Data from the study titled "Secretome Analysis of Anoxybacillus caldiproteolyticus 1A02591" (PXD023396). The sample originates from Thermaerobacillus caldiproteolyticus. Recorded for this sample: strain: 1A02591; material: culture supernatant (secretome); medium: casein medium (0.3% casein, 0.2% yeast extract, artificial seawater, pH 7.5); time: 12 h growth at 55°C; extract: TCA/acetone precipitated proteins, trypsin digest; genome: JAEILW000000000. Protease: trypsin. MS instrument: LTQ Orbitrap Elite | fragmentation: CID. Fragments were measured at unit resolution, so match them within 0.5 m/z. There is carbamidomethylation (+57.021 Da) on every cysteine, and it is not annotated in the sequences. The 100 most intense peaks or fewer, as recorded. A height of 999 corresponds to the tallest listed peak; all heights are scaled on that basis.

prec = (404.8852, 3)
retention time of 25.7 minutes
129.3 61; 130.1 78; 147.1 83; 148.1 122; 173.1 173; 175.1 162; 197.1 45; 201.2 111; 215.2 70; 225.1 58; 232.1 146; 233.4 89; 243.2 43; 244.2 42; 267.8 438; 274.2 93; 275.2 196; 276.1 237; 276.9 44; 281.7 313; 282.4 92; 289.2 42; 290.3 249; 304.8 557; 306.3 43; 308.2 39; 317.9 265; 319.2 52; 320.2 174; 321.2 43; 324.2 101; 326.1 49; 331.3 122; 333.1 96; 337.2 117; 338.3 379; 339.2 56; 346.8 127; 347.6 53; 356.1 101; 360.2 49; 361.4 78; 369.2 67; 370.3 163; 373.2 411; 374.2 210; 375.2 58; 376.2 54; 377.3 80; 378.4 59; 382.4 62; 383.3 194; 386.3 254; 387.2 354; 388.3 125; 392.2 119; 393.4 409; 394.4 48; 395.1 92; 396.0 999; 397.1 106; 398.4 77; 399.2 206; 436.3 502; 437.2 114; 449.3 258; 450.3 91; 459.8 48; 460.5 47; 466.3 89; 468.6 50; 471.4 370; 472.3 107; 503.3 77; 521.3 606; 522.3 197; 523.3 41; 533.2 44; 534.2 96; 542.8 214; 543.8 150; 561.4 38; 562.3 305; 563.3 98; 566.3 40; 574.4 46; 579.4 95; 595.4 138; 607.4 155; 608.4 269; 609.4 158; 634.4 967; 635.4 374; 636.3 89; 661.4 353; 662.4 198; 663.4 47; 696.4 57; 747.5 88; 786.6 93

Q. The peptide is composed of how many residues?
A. Its length is 10 residues.

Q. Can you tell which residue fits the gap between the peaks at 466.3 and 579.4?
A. Gap of 113.1 observed, consistent with residue mass 113.1 for leucine or isoleucine (L/I).

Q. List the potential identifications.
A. KAHEIIENMK, 0.99

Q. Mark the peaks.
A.
- y1, 147.1
- b5^2, 290.3
- y5^2, 317.9
- b3-H2O, 319.2
- b3-NH3, 320.2
- b3, 337.2
- b6^2, 346.8
- y3, 392.2
- prec-H2O^3, 399.2
- b4-NH3, 449.3
- b4-NH3 M+1, 450.3
- b4, 466.3
- y4-H2O, 503.3
- y4, 521.3
- y4 M+1, 522.3
- y9^2, 542.8
- b5, 579.4
- y5, 634.4
- y5 M+1, 635.4
- y6, 747.5

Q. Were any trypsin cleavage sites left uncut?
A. Cleavage was missed after K1, for a total of 1.

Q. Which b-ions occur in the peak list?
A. b3, b4, b5 and b6.

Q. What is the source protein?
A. Iron complex transport system substrate-binding protein (HNR31_000026, A0A7V9Z3A2), residues 176 to 185.

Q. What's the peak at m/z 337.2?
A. The ion b3 accounts for m/z 337.2: the first 3 residues (KAH), charge 1+.